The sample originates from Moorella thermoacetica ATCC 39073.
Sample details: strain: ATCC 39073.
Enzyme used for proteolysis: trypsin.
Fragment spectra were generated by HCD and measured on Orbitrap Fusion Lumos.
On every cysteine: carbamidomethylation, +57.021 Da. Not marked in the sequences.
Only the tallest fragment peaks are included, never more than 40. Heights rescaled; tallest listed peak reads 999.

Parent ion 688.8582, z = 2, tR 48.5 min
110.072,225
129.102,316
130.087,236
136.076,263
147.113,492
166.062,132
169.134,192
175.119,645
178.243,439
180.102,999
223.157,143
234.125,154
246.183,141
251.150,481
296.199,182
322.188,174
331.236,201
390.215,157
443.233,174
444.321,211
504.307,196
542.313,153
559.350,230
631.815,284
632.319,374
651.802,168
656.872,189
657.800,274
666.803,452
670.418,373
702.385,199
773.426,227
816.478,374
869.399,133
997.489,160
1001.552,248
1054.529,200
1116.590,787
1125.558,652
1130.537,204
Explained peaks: 147.113 y1; 331.236 y3; 444.321 y4; 559.350 y5; 816.478 y8; 1001.552 y10; 1116.590 y11; 632.319 y12(2+); 129.102 y1-H2O; 130.087 y1-NH3; 542.313 y5-NH3; 869.399 b9-CH4SO
Interpretation: LM[+15.9949]DGQGTVDIAIK (prob. 0.99)
Precursor error: +0.1 ppm
Backbone bonds with an ion: 8 of 12
Order not shown by the fragments: G4-Q5, G6-V8, A11-I12